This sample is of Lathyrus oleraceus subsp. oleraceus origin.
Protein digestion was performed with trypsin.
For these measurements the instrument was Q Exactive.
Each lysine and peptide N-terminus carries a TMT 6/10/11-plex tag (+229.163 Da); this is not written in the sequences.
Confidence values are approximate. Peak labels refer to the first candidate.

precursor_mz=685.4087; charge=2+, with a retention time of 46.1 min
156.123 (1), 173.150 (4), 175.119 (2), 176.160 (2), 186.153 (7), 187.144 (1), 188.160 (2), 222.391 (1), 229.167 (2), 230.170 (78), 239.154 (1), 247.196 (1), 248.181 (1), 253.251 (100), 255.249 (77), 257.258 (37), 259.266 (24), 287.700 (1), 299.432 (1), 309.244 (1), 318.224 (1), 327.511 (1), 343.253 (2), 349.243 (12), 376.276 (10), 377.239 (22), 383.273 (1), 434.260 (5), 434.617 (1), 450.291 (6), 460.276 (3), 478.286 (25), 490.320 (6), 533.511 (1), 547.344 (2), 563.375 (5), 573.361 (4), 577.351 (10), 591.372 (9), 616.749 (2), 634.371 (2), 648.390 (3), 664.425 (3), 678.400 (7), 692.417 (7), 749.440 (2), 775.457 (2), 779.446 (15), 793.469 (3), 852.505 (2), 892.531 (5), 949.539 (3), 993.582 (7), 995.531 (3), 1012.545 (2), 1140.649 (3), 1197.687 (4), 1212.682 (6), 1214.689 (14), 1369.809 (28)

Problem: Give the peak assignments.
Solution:
m/z 230.170: intact tag
m/z 349.243: a1
m/z 376.276: y1
m/z 377.239: b1
m/z 450.291: a2
m/z 460.276: b2-H2O
m/z 478.286: b2
m/z 490.320: y2
m/z 563.375: a3
m/z 573.361: b3-H2O
m/z 577.351: y3
m/z 591.372: b3
m/z 664.425: a4
m/z 678.400: y4
m/z 692.417: b4
m/z 775.457: b5-H2O
m/z 779.446: y5
m/z 793.469: b5
m/z 892.531: y6
m/z 993.582: y7
m/z 1369.809: p

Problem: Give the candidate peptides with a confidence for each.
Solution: FTITTSNK
Confidence: secure, 99%
Runners-up: none found

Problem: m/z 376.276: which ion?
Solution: The ion y1 accounts for m/z 376.276: the last residue (K), charge 1+.